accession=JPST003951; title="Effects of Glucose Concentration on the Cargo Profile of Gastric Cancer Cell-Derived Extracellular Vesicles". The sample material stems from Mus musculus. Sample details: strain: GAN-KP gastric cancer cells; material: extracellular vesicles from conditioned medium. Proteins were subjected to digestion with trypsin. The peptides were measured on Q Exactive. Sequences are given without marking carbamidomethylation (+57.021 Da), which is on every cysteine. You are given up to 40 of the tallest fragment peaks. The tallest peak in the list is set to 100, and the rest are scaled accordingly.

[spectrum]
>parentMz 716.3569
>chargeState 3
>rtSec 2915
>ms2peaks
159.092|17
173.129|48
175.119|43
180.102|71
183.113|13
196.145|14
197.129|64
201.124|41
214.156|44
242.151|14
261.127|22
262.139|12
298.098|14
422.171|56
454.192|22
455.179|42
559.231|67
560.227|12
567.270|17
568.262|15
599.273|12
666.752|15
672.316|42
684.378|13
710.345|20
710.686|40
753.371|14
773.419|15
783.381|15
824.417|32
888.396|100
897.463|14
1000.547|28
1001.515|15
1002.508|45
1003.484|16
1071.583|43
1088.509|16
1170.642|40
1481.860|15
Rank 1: QLDDLKGAFASLSELHCDK
Certainty: probable
Theoretical neutral mass: 2146.0365 Da
Mass error: +5.8 ppm
Backbone bonds with an ion: 7 of 18
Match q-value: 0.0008
Source protein: Hemoglobin fetal subunit beta (P02081)
Location: 76-94
Taxon: Bos taurus
Measured neutral mass: 2146.049 Da
Residues whose order the peaks leave open: Q1-L2, D3-A10, S11-L12, S13-E14, D18-K19
Annotation: 173.129 [int. SL-CO] | 183.113 [int. SL-H2O] | 201.124 [int. SL] | 214.156 [a2] | 242.151 [b2] | 262.139 [y2] | 298.098 [int. HC] | 422.171 [y3] | 454.192 [b4-H2O] | 455.179 [b4-NH3] | 559.231 [y4] | 568.262 [b5-NH3] | 672.316 [y5] | 710.345 [parent-H2O+++] | 710.686 [parent-NH3+++] | 753.371 [b7-NH3] | 824.417 [b8-NH3] | 888.396 [y7] | 1088.509 [y9]